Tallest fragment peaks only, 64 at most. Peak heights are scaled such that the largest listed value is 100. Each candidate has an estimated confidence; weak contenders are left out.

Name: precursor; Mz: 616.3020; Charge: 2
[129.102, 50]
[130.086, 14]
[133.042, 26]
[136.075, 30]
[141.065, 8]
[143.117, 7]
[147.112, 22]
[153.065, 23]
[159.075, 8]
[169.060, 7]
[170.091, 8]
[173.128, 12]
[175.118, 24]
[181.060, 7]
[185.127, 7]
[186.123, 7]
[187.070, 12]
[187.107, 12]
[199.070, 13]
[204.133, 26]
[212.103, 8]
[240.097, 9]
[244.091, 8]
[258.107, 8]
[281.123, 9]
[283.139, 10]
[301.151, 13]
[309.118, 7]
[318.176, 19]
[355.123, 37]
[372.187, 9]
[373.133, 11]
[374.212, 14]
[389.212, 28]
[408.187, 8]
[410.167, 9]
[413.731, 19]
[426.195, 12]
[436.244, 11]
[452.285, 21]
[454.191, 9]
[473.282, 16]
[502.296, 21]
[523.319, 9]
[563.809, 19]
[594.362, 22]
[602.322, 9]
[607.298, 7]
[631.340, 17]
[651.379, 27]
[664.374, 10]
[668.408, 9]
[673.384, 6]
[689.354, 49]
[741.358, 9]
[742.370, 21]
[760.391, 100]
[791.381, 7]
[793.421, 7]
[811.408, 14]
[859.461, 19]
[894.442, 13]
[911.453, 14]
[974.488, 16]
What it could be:
- EGADVASEVAQR (very strong, 99%)
PTMs: none
Precursor error: +4.4 ppm
Bonds covered: 9 of 11
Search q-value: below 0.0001
Observed mass: 1230.589 Da
Annotated peaks: 159.075 a2, 169.060 b2-H2O, 175.118 y1, 187.070 b2, 240.097 b3-H2O, 244.091 internal GAD, 258.107 b3, 355.123 b4-H2O, 372.187 y7-NH3^2+, 373.133 b4, 374.212 y3, 454.191 b5-H2O, 473.282 y4, 602.322 y5, 607.298 prec-H2O^2+, 689.354 y6, 760.391 y7, 859.461 y8, 974.488 y9

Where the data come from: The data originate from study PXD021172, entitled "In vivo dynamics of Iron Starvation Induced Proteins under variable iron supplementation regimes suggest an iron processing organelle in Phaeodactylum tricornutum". The biological source of the sample is Phaeodactylum tricornutum. Recorded for this sample: material: cells. The protease used was trypsin. Spectra were acquired on Q Exactive Plus.